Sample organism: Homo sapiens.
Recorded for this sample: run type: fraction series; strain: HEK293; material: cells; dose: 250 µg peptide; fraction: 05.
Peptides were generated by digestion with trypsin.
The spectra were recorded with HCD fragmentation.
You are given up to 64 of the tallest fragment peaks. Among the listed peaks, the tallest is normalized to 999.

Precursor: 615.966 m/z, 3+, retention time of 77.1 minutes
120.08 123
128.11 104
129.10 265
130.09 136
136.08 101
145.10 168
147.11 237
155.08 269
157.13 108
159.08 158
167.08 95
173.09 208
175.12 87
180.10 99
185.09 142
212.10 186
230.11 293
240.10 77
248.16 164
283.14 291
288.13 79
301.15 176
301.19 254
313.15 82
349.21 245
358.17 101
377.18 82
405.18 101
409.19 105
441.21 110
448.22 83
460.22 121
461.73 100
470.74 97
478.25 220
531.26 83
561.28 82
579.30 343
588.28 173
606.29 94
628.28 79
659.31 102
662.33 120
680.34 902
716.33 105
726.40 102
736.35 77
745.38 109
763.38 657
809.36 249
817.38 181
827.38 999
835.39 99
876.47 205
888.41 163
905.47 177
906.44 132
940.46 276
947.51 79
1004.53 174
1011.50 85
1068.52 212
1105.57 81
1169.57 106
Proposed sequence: ATQFTGATGAIM(ox)TTETTK
Estimated confidence: high, 99%
Other candidates: none
Theoretical neutral mass: 1844.8826 Da
Matched intensity: 79%
Cleavages seen: 15 of 17
From protein: Desmoglein-2 (DSG2, Q14126)
Position in protein: 729-746
Neutral mass: 1844.876 Da
Order not fixed by the main ion series: A1-T2, T5-G6
Fragment assignments:
ion	m/z
imm(F)	120.08
y1-H2O	129.10
y1-NH3	130.09
a2	145.10
y1	147.11
b2-H2O	155.08
TG internal	159.08
b2	173.09
TQ-H2O internal	212.10
TQ internal	230.11
y2	248.16
b3-H2O	283.14
b3	301.15
y3	349.21
TQF internal	377.18
y7-H2O 2+	405.18
b4	448.22
y8-H2O 2+	461.73
y8 2+	470.74
y4	478.25
b5-H2O	531.26
y5-H2O	561.28
y5	579.30
b6-H2O	588.28
b6	606.29
b7-H2O	659.31
y6-H2O	662.33
y6	680.34
y7-CH4SO	763.38
y7-H2O	809.36
b9-H2O	817.38
y7	827.38
b9	835.39
y8-CH4SO	876.47
b10-H2O	888.41
y8	940.46
y9-CH4SO	947.51
y10-CH4SO	1004.53
y9	1011.50
y10	1068.52
y11-CH4SO	1105.57
y11	1169.57